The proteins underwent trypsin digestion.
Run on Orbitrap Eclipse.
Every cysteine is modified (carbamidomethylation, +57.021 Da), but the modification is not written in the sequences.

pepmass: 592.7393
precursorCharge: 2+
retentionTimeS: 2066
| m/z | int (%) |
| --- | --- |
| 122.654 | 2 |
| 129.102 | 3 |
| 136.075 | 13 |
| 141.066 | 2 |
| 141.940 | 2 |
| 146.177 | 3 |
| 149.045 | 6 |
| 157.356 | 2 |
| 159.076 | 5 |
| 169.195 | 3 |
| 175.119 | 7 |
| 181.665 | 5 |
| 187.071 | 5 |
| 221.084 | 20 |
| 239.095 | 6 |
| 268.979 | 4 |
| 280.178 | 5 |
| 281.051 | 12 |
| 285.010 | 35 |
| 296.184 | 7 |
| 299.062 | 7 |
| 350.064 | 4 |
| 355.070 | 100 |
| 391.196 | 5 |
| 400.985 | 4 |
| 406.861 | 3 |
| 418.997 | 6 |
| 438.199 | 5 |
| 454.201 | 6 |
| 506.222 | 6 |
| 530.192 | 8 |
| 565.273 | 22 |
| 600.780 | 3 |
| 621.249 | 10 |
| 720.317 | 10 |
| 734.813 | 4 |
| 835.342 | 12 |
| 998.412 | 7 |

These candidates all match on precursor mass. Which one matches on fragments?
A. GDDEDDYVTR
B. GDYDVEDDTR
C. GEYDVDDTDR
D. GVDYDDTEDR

Candidate C. Matches (b and y ions) = 1 for A, 3 for B, 8 for C and 1 for D.

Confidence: very high, 99%
Assignments:
mz,ion
136.075,immonium Y
159.076,a2
175.119,y1
187.071,b2
391.196,y3
506.222,y4
621.249,y5
720.317,y6
835.342,y7
998.412,y8